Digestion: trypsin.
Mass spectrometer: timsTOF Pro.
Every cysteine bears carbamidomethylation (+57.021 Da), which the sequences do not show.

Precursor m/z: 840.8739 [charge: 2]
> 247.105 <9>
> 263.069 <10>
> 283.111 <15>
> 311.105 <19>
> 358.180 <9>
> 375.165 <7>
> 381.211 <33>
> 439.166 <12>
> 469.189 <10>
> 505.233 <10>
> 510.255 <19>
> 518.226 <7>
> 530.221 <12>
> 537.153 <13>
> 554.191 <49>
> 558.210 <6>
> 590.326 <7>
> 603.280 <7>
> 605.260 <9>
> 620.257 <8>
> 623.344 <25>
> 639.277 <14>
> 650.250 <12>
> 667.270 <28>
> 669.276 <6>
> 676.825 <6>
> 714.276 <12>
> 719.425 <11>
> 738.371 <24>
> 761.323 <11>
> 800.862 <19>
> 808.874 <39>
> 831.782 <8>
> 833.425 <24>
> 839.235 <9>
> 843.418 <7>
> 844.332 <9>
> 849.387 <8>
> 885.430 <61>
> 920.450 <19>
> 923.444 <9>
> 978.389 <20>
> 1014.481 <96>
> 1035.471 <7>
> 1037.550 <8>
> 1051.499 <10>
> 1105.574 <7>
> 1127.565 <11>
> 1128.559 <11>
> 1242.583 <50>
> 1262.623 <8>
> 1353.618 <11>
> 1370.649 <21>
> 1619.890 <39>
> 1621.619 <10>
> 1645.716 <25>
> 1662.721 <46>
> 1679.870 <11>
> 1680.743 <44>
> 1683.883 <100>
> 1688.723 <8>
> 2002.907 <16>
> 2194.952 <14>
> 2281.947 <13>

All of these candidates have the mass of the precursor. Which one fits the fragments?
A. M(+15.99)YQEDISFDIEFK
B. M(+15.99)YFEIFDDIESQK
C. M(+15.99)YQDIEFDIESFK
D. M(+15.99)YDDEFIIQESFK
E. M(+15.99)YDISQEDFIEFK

M(+15.99)YQDIEFDIESFK, choice C.

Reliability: high, 99%
What each peak is: b2-CH4SO 247.105, a2 283.111, b2 311.105, b3-CH4SO 375.165, y3 381.211, b3 439.166, internal DIEF 505.233, y4 510.255, b4 554.191, b5-CH4SO 603.280, y5 623.344, a5 639.277, b5-NH3 650.250, b5 667.270, y11-H2O^2 676.825, y6 738.371, precursor-CH4SO^2 808.874, y7 885.430, y8 1014.481, y9 1127.565, y9 M+1 1128.559, y10 1242.583, y11-NH3 1353.618, y11 1370.649, precursor 1680.743